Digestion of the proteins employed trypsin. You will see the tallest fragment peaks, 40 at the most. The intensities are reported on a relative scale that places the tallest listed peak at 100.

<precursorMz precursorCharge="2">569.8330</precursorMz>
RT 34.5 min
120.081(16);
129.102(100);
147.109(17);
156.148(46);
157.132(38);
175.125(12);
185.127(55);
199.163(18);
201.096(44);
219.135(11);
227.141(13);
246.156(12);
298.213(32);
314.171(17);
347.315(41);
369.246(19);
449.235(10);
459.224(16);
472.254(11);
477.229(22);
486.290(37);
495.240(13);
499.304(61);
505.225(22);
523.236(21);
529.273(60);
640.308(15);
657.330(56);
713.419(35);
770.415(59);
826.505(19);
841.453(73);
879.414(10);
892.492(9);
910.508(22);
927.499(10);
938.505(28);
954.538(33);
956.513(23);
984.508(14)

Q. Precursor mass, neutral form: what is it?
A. Neutral mass: 1137.651 Da; formula: (m/z − 1.00728) × 2.

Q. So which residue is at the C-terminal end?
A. R (arginine).

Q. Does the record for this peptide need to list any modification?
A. No, none to report.

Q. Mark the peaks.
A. {"y(2)": 246.156, "y(4)": 472.254, "y(5)": 529.273, "y(6)": 657.330, "y(7)": 770.415, "y(8)": 841.453, "y(9)": 954.538, "b(2)": 185.127, "b(3)": 298.213, "b(4)": 369.246, "y(6)-NH3": 640.308, "a(2)": 157.132}

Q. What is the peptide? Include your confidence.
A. ALLALQGPEAR
Probability: 99%
Alternative assignments: -

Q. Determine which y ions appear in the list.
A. y2, y4, y5, y6, y7, y8 and y9.